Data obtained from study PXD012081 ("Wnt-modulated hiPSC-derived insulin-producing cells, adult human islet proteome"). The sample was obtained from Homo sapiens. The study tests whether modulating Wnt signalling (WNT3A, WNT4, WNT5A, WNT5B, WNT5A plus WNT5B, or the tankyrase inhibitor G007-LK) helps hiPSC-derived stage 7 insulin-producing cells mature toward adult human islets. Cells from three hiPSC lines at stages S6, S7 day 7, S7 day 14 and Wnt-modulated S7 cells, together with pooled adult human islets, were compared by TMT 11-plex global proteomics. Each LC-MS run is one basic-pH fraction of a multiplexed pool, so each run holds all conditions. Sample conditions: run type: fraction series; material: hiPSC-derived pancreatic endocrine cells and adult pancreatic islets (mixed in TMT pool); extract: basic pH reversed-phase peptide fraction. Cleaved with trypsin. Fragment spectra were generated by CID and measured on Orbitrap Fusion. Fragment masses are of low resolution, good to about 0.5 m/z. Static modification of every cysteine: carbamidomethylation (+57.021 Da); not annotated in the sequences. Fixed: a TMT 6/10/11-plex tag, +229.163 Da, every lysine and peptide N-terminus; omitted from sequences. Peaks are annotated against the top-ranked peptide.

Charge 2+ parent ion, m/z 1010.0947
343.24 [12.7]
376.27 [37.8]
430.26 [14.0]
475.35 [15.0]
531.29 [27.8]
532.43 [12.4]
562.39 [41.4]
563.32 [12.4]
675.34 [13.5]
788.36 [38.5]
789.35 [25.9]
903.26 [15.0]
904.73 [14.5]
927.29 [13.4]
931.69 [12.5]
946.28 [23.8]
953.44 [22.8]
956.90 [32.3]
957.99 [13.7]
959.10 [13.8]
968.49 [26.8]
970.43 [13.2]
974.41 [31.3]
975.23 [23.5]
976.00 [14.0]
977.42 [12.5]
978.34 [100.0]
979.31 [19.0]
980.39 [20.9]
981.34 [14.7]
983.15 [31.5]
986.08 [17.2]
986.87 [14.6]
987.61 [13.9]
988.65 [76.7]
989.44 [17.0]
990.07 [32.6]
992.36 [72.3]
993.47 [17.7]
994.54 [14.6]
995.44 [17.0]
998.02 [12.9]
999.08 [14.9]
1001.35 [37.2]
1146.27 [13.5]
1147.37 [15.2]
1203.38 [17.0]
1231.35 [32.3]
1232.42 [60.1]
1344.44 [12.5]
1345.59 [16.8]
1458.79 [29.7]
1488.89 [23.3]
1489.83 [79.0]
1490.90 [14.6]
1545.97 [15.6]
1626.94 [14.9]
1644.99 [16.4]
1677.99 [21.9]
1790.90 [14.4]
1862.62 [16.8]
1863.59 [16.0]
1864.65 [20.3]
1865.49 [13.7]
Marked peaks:
376.27,y1 +K
475.35,y2 +V
562.39,y3 +S
675.34,y4 +I
1488.89,y13
343.24,b1 +L
430.26,b2 +S
531.29,b3 +T
788.36,y5 or a6
1001.35,precursor-H2O^2
532.43,b3 M+1
563.32,y3 M+1
Candidate: LSTPSTGGSVDIISVK, 99%
Calculated mass: 2018.1665 Da | Precursor error: +4.1 ppm | Share of listed intensity explained: 19% | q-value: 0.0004 | Protein match: Nucleosome-remodeling factor subunit BPTF (BPTF, Q12830) | Residues: 1761-1776 | Organism: Homo sapiens | Observed mass: 2018.175 Da